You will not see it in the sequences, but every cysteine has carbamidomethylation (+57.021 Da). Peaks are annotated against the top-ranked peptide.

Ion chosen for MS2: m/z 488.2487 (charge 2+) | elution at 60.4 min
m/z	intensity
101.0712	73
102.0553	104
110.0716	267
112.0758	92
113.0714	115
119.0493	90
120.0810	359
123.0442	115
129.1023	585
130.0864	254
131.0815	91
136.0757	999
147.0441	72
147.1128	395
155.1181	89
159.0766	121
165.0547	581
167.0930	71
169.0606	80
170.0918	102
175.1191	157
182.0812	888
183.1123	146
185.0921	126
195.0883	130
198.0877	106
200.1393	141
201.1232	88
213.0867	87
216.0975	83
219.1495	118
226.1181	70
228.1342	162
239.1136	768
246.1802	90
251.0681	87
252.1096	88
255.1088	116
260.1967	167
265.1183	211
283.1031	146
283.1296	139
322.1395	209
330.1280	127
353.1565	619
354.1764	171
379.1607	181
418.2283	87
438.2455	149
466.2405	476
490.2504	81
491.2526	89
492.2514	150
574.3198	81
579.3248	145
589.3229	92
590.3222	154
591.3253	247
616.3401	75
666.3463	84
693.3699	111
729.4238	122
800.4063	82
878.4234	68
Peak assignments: {"y1 +Y": 182.0812, "y2 +T": 283.1296, "b2 +TH": 239.1136, "b3 +N": 353.1565, "b4 +I": 466.2405, "b5 +L": 579.3248, "b7 +GG": 693.3699, "y2-H2O": 265.1183, "y3-H2O": 322.1395, "y4-H2O": 379.1607, "a4": 438.2455, "int. GT-CO": 131.0815, "int. GT": 159.0766, "int. GGT-H2O": 198.0877, "int. NI-CO": 200.1393, "int. GGT": 216.0975, "int. NI": 228.1342, "int. HN": 252.1096, "imm(H)": 110.0716, "imm(Y)": 136.0757}
Candidates:
1. THNILGGTY, confident
Precursor error: +0.7 ppm
Explained intensity: 48%
Bonds covered: 6 of 8
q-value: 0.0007
Source protein: Chlorophyll a-b binding protein, chloroplastic (D9Q98_005970, A0A9D4TWM0)
Taxon: Chlorella vulgaris
Order taken from the database: T1-H2

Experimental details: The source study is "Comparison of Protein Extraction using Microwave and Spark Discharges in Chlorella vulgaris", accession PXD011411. Organism(s): Chlorella vulgaris. Pellets bead-homogenised in TRIS/NaCl/TCEP buffer with CHAPS rinse; acetone precipitation, TCEP reduction, iodoacetamide alkylation, trypsin digestion, C18 stage-tip desalting; nano-LC reversed-phase C18 245 min gradient on Q Exactive, DDA Top10 HCD, label-free. The sample: material: whole cells; treatment: spark discharge; extract: pellet; time: directly processed. The sample was digested using trypsin. The mass spectrometer used was Q Exactive, with HCD as the fragmentation method.